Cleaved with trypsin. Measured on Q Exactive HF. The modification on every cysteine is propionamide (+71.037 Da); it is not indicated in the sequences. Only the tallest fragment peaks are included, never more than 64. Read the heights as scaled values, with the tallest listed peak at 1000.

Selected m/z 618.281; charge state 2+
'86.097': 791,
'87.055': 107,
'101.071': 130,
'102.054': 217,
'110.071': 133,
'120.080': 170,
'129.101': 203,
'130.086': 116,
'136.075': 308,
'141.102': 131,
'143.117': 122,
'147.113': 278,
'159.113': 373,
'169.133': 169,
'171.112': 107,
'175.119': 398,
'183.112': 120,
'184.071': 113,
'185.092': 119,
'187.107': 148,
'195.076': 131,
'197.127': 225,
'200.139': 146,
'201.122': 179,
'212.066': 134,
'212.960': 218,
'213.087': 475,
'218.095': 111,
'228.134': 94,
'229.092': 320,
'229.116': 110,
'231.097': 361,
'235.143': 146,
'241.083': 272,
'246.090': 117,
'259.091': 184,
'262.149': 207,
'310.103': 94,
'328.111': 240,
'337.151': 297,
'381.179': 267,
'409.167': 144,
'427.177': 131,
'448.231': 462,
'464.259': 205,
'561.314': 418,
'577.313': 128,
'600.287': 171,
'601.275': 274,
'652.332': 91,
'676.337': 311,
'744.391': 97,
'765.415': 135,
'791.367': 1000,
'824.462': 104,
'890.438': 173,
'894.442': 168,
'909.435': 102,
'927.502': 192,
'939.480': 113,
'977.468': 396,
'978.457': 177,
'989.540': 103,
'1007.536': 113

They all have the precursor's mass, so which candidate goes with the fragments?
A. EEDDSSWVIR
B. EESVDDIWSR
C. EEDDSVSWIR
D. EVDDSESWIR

Chosen: B (EESVDDIWSR).

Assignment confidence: 99%
Fragment ions:
imm L/I: 86.097
a1: 102.054
int(SV-CO): 159.113
y1: 175.119
int(SV): 187.107
int(DI-CO): 201.122
int(DI): 229.116
a2: 231.097
b2-H2O: 241.083
b2: 259.091
y2: 262.149
b3-H2O: 328.111
b4-H2O: 427.177
y3: 448.231
y4: 561.314
y5: 676.337
y6: 791.367
y7: 890.438
y8: 977.468